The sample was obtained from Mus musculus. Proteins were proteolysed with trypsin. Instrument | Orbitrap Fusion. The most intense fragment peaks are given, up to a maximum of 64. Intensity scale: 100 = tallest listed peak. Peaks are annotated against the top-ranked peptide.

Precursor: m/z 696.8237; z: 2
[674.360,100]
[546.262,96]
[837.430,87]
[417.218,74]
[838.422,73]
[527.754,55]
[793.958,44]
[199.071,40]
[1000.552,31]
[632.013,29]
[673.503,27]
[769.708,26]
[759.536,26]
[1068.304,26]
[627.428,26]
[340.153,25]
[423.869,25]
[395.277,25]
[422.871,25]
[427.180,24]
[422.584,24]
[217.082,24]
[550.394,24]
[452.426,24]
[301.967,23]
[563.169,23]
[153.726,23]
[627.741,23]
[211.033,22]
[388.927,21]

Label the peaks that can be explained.
340.153: b3
417.218: y4
427.180: b4
546.262: y5
674.360: y6
837.430: y7

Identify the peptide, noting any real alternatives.
1. [Gln->pyro-Glu]-QLDSEYKEGGQR: very strong

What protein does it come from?
Transmembrane protein 19 (Tmem19, Q91W52), residues 120 to 131.

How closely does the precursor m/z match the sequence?
Calculated m/z: 696.8231; error: +0.8 ppm.

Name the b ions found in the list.
b3 and b4.